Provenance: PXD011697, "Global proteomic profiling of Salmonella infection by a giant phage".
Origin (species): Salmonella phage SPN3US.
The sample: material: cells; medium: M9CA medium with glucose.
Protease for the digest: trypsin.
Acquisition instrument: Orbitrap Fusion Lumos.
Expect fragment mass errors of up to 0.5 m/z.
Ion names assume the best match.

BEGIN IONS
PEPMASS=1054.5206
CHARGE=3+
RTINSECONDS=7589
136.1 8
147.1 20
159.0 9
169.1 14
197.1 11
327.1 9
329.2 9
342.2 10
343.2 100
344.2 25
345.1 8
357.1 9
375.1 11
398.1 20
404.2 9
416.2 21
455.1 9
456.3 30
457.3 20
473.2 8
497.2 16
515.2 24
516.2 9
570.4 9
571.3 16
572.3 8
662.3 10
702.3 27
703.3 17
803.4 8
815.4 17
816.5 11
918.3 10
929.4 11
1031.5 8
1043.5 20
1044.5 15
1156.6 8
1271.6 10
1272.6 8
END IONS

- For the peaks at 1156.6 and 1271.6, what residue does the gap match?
  It works out to 115.0, which fits aspartate (D) (residue mass 115.0).

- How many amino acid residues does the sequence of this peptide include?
  A total of 31 residues.

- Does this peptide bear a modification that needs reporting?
  No.

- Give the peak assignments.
  y1 147.1; b2 159.0; b4-H2O 327.1; y3 343.2; b5-H2O 398.1; b5 416.2; y4 456.3; b6-H2O 497.2; b6 515.2; b6 M+1 516.2; y5 571.3; b7 662.3; y6 702.3; y7 815.4; b9 918.3; b10 1031.5; y9 1043.5; y9 M+1 1044.5; y10 1156.6; y11 1271.6; y11 M+1 1272.6

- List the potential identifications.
  SAADAVFQQLGGGDVSGAMQDIDLIMDIPVK
Estimated probability: 99%

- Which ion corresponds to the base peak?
  m/z 343.2 is assigned as y3, that is, the last 3 residues (PVK), charge 1+.

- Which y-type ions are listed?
  y1, y3, y4, y5, y6, y7, y9, y10 and y11.

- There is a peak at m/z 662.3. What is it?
  m/z 662.3 is assigned as b7, that is, the first 7 residues (SAADAVF), charge 1+.